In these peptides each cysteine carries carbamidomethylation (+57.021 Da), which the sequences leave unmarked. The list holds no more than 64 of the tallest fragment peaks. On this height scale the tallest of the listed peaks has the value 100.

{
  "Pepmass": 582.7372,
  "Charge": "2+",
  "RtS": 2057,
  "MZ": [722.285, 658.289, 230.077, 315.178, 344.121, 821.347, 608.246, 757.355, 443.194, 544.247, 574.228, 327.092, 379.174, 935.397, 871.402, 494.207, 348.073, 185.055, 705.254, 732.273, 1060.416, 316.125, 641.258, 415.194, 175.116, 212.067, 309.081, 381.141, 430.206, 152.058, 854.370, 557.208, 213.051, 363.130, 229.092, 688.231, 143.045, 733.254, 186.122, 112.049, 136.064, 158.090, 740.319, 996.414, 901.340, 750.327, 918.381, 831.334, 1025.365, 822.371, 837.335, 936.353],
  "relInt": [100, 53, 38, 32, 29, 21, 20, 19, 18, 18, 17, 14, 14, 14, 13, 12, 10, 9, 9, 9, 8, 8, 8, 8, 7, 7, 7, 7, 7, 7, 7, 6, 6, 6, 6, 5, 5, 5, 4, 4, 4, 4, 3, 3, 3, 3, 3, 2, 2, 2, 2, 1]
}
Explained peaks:
158.090 → y1-NH3
175.116 → y1
212.067 → b2-H2O
213.051 → b2-NH3
229.092 → NN internal
230.077 → b2
315.178 → y3-CH4SO
316.125 → a3
327.092 → b3-NH3
344.121 → b3
379.174 → y3
415.194 → a4
430.206 → y4-CH4SO
443.194 → b4
494.207 → y4
544.247 → y5-CH4SO
574.228 → prec-NH3^2+
608.246 → y5
658.289 → y6-CH4SO
705.254 → y6-NH3
722.285 → y6
757.355 → y7-CH4SO
821.347 → y7
871.402 → y8-CH4SO
918.381 → y8-NH3
935.397 → y8
Call: DNNVNNDGM[Oxidation]R
Confidence in the match: very strong, 99%
Formula: C42H69N17O20S; Error: -2.3 ppm; Intensity explained: 79%; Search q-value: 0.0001; Measured neutral mass: 1163.460 Da

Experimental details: Species: Arabidopsis thaliana. The peptides come from proteins digested with trypsin. The data come from TripleTOF 5600.